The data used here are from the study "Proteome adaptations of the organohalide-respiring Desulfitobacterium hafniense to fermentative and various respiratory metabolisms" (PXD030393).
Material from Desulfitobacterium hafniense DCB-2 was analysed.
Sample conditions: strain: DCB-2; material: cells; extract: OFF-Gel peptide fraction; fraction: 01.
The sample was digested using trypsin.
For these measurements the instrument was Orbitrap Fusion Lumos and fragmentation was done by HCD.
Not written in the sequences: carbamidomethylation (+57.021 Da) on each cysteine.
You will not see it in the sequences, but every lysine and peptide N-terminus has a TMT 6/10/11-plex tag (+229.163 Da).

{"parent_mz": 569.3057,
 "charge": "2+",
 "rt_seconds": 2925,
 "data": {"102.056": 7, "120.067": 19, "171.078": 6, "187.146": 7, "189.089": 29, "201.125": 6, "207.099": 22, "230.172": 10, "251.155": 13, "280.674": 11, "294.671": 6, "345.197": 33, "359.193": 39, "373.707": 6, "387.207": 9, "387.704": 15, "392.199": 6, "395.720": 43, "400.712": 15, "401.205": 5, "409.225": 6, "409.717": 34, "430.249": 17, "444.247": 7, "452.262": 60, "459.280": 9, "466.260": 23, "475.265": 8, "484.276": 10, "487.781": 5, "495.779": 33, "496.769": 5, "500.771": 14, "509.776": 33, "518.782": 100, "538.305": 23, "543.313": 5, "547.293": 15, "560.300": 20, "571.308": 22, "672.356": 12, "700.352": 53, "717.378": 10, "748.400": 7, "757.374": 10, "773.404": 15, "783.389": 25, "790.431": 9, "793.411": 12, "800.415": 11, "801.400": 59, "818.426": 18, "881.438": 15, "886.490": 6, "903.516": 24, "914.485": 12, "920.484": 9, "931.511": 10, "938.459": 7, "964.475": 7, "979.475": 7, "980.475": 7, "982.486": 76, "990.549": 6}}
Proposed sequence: DRSETLST
Estimated probability: 0.99
Mods: only the fixed ones | Theoretical neutral mass: 1136.5876 Da | Precursor mass error: +8.1 ppm | Matched intensity: 47% | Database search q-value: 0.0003 | From protein: Uncharacterized protein (Dhaf_0697, B8FVX5) | Neutral mass: 1136.597 Da
Fragment annotation:
102.06  y1-H2O
120.07  y1
189.09  y2-H2O
201.13  internal-LS
207.10  y2
230.17  cleaved tag
345.20  b1
359.19  b4++
400.71  b5-H2O++
401.21  b5-NH3++
409.72  b5++
466.26  b6++
484.28  b2-NH3
500.77  b7-H2O++
509.78  b7++
560.30  precursor-H2O++
571.31  b3-NH3
700.35  b4-NH3
717.38  b4
790.43  a5
793.41  y7
800.42  b5-H2O
801.40  b5-NH3
818.43  b5
903.52  a6
914.49  b6-NH3
931.51  b6